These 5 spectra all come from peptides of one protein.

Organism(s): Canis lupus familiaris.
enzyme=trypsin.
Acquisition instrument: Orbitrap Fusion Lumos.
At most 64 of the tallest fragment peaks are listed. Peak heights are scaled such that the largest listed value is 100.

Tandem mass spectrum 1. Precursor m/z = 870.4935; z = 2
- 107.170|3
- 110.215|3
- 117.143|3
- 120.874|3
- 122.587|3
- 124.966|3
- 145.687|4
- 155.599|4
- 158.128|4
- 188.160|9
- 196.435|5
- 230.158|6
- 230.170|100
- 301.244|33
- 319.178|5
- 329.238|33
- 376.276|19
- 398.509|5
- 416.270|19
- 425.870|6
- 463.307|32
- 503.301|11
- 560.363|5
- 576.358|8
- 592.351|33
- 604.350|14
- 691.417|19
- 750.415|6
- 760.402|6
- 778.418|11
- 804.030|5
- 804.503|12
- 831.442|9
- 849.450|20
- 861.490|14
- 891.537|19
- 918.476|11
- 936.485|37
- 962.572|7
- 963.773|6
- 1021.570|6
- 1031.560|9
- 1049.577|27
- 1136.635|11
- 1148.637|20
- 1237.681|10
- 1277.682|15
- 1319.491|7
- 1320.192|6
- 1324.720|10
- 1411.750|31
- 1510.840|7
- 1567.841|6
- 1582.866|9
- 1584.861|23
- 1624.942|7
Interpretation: [+229.1629]-VSSTSSASIVESK[+229.1629] 99%
Fragment annotation: 376.276 [y1], 463.307 [y2], 592.351 [y3], 691.417 [y4], 804.503 [y5], 891.537 [y6], 962.572 [y7], 1136.635 [y9], 1237.681 [y10], 1324.720 [y11], 1411.750 [y12], 329.238 [b1], 416.270 [b2], 503.301 [b3], 604.350 [b4], 778.418 [b6], 849.450 [b7], 936.485 [b8], 1049.577 [b9], 1148.637 [b10], 1277.682 [b11], 760.402 [b6-18], 831.442 [b7-18], 918.476 [b8-18], 1031.560 [b9-18], 301.244 [a1], 576.358 [a4], 750.415 [a6], 1021.570 [a9], 861.490 [p-18^2], 230.170 [intact tag]

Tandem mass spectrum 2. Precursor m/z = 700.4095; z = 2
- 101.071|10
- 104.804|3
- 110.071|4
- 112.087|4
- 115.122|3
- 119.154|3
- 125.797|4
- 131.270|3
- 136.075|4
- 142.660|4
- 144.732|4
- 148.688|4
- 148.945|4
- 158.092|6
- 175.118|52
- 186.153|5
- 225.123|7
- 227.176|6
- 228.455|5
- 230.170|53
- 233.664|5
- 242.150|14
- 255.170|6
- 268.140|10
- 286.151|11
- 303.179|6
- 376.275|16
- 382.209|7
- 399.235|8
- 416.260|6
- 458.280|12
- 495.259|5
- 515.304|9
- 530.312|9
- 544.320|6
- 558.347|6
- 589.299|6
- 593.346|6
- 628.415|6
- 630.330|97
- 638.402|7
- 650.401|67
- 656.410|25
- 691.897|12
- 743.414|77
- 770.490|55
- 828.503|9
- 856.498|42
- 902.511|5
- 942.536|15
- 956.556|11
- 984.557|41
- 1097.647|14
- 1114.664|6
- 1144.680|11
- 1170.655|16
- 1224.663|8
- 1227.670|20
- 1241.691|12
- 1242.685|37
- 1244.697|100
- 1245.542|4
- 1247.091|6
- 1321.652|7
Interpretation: [+229.1629]-K[+100.0160]GDIIQLQR 90%
Fragment annotation: 175.118 [y1], 303.179 [y2], 416.260 [y3], 544.320 [y4], 770.490 [y6], 942.536 [y8], 458.280 [b1], 515.304 [b2], 630.330 [b3], 743.414 [b4], 856.498 [b5], 984.557 [b6], 1097.647 [b7], 158.092 [y1-17], 286.151 [y2-17], 399.235 [y3-17], 828.503 [a5], 956.556 [a6], 691.897 [p-17^2], 227.176 [internal II], 242.150 [internal IQ], 101.071 [Q immonium], 112.087 [R-17 immonium], 230.170 [intact tag]

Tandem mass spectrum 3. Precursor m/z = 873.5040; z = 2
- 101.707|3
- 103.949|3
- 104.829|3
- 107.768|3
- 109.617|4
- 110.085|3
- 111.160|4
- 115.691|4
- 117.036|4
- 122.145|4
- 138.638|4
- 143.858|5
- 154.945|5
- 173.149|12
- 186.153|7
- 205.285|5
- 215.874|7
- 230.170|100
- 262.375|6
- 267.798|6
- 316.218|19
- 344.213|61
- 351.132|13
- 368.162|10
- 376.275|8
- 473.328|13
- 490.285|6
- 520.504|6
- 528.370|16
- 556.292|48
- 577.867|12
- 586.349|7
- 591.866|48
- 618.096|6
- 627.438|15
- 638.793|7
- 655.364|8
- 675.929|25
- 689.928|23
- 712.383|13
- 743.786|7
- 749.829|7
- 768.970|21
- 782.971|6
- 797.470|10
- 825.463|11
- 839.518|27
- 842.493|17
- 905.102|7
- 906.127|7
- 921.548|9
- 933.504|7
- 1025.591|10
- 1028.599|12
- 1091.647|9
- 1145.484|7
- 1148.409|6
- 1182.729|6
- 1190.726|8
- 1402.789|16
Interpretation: [+229.1629]-NPDVGLK[+229.1629]PVWY 99%
Fragment annotation: 368.162 [y2], 921.548 [y5], 1091.647 [y7], 1190.726 [y8], 1402.789 [y10], 344.213 [b1], 556.292 [b3], 655.364 [b4], 712.383 [b5], 825.463 [b6], 1182.729 [b7], 591.866 [b7^2], 689.928 [b9^2], 782.971 [b10^2], 316.218 [a1], 797.470 [a6], 528.370 [internal GLK[+229.1629]], 627.438 [internal VGLK[+229.1629]], 839.518 [internal PDVGLK[+229.1629]], 230.170 [intact tag]

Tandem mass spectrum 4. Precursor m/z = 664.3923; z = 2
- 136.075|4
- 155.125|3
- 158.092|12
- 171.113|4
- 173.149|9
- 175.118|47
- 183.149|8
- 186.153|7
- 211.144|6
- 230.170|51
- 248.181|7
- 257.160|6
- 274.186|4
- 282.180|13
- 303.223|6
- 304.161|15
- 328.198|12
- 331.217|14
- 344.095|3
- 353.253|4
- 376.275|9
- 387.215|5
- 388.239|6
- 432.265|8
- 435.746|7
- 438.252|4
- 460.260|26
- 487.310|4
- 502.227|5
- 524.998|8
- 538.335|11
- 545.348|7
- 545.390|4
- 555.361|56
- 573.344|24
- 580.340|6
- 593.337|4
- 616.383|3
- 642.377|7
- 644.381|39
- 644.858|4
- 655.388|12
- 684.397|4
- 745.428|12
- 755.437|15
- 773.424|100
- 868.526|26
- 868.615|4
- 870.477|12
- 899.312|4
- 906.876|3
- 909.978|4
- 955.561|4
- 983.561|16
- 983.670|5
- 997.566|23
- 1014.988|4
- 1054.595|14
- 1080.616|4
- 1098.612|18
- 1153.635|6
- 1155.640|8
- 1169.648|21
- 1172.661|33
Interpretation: [+229.1629]-TELAEPIAVR 99%
Fragment annotation: 175.118 [y1], 274.186 [y2], 555.361 [y5], 684.397 [y6], 755.437 [y7], 868.526 [y8], 997.566 [y9], 331.217 [b1], 460.260 [b2], 573.344 [b3], 644.381 [b4], 773.424 [b5], 870.477 [b6], 983.561 [b7], 1054.595 [b8], 158.092 [y1-17], 257.160 [y2-17], 328.198 [y3-17], 538.335 [y5-17], 303.223 [a1], 432.265 [a2], 545.348 [a3], 616.383 [a4], 745.428 [a5], 955.561 [a7], 655.388 [p-18^2], 171.113 [internal AV], 183.149 [internal PI-28], 211.144 [internal PI], 282.180 [internal PIA], 230.170 [intact tag]

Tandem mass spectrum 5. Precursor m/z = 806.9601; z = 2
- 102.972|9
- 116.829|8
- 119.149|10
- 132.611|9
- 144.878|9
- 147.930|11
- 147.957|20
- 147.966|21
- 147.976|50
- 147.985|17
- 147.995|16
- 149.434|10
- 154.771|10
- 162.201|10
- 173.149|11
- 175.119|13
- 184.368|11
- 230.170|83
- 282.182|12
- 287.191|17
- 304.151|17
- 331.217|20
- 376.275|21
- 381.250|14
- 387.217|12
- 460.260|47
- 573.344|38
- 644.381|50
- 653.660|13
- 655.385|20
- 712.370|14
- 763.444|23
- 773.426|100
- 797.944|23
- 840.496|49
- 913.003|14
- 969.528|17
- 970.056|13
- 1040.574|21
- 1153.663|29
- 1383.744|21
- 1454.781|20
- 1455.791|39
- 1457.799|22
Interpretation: [+229.1629]-TELAEPIAVRPTS 99%
Fragment annotation: 304.151 [y3], 840.496 [y8], 969.528 [y9], 1040.574 [y10], 331.217 [b1], 460.260 [b2], 573.344 [b3], 644.381 [b4], 773.426 [b5], 1153.663 [b9], 655.385 [b10^2], 797.944 [p-18^2], 282.182 [internal PIA], 381.250 [internal PIAV], 230.170 [intact tag]

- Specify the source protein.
  Bifunctional glutamate/proline--tRNA ligase (EPRS1, A0A8P0SFT2).